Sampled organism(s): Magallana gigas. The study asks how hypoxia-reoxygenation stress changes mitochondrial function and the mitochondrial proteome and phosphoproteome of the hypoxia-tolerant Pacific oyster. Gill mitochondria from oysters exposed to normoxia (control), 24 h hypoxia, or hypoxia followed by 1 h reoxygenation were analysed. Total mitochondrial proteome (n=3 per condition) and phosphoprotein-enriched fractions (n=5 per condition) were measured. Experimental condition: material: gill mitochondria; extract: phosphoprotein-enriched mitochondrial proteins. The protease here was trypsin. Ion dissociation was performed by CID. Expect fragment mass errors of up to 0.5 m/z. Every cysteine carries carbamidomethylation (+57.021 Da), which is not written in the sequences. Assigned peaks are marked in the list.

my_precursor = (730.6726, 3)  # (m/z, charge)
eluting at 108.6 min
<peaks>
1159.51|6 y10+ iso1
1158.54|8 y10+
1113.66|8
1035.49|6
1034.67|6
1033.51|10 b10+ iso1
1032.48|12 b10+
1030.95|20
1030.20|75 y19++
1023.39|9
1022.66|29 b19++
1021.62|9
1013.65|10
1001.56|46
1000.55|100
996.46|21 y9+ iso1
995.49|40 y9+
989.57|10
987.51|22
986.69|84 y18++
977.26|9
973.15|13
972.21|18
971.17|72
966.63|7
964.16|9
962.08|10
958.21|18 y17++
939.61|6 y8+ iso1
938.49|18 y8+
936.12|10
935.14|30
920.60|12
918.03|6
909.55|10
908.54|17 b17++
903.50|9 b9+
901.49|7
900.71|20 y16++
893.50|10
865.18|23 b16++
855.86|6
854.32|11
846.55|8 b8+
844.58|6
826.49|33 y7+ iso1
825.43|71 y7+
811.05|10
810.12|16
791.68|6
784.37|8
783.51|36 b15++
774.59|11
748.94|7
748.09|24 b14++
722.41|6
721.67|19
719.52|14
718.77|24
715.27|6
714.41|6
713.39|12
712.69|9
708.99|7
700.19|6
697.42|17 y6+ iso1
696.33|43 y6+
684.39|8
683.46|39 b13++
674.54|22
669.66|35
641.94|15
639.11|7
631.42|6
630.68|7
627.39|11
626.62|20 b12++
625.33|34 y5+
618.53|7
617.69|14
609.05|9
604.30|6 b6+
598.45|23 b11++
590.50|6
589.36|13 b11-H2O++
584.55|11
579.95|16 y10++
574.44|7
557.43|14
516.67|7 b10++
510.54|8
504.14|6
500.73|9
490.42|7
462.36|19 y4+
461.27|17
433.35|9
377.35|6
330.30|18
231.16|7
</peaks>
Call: MSGN(+0.98)GRELGEYGLEAYSEVK 95%
Mods: deamidation on N4 | Elemental formula: C93H144N24O35S | Theoretical neutral mass: 2188.9947 Da | Precursor error: +0.6 ppm | Explained intensity: 47% | Backbone bonds with an ion: 16 of 19 | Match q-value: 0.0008 | Order not fixed by the main ion series: G5-R6, E7-L8, E18-V19